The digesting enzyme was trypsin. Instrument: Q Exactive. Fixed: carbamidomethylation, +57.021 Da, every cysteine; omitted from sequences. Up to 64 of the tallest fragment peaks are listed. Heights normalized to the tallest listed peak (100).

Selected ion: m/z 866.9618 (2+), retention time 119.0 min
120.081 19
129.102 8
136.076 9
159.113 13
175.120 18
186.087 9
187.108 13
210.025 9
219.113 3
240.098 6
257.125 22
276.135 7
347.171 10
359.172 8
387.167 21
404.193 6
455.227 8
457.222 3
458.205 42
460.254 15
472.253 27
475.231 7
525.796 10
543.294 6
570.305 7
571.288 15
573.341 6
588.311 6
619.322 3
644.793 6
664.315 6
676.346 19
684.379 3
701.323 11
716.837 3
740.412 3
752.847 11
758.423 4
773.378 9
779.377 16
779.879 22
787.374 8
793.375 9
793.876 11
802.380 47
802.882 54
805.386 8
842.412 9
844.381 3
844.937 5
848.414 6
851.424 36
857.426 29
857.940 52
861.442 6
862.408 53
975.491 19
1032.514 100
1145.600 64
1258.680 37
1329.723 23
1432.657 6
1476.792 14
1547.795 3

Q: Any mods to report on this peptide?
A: None to report.

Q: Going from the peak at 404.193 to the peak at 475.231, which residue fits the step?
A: A difference of 71.038 is observed; it matches alanine (A), residue mass 71.037.

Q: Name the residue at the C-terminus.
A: The residue is arginine (R).

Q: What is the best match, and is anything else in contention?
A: QGAFALLGLGEGFPAER
Probability: 0.90

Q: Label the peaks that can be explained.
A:
175.120  y1
472.253  y4
619.322  y5
676.346  y6
805.386  y7
862.408  y8
975.491  y9
1032.514  y10
1145.600  y11
1258.680  y12
1329.723  y13
1476.792  y14
186.087  b2
257.125  b3
404.193  b4
475.231  b5
588.311  b6
758.423  b8
455.227  y4-NH3
787.374  y7-H2O
240.098  b3-NH3
387.167  b4-NH3
457.222  b5-H2O
458.205  b5-NH3
570.305  b6-H2O
571.288  b6-NH3
684.379  b7-NH3
740.412  b8-H2O
857.940  prec-H2O²⁺
219.113  internal AF
276.135  internal GAF
347.171  internal GAFA
120.081  F immonium

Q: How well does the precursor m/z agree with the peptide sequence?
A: The mass error is +8.4 ppm, as the calculated m/z is 866.9545.

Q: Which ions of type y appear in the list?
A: y1, y4, y5, y6, y7, y8, y9, y10, y11, y12, y13 and y14.

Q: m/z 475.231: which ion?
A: The ion b5 accounts for m/z 475.231: the first 5 residues (QGAFA), charge 1+.

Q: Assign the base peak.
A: m/z 1032.514, ion y10, the last 10 residues (GLGEGFPAER), charge 1+.